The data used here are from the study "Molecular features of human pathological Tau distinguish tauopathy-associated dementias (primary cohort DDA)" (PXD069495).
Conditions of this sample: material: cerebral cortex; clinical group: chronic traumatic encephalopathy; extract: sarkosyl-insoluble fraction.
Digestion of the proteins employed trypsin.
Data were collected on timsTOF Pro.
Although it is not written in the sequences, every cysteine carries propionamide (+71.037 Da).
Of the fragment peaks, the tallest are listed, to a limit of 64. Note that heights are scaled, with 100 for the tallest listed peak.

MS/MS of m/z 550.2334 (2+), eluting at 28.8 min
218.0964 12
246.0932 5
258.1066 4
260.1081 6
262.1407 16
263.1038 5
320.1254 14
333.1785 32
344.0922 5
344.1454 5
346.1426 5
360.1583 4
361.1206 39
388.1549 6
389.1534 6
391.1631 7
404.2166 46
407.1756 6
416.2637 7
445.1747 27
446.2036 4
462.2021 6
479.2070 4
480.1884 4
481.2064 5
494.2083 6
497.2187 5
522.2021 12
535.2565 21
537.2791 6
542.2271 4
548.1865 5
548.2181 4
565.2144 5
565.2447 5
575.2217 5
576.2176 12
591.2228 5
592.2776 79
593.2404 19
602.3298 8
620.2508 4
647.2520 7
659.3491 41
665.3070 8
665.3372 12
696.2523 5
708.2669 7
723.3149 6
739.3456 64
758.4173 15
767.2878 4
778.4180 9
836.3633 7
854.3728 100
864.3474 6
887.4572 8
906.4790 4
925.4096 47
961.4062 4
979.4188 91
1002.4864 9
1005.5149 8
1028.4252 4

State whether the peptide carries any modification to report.
No modifications to list.

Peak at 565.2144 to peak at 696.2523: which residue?
The separation is 131.0379, consistent with methionine (M) at residue mass 131.0405.

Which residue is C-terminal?
Lysine [K].

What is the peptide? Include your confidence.
CADFGMAADK - 99%

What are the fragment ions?
262.1407 → y2 +DK
333.1785 → y3 +A
404.2166 → y4 +A
535.2565 → y5 +M
592.2776 → y6 +G
739.3456 → y7 +F
854.3728 → y8 +D
925.4096 → y9 +A
246.0932 → b2 +CA
361.1206 → b3 +D
565.2144 → b5 +FG
696.2523 → b6 +M
767.2878 → b7 +A
836.3633 → y8-H2O
218.0964 → a2
260.1081 → int GMA
263.1038 → int DF
320.1254 → int DFG
389.1534 → int MAAD
391.1631 → int ADFG
407.1756 → int FGMA

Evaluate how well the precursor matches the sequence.
Calculated m/z 550.2310 implies an error of +4.4 ppm.

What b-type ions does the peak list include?
b2, b3, b5, b6 and b7.

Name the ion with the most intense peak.
The annotation at m/z 854.3728 is y8, which stands for the last 8 residues (DFGMAADK), charge 1+.

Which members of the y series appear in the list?
y2, y3, y4, y5, y6, y7, y8 and y9.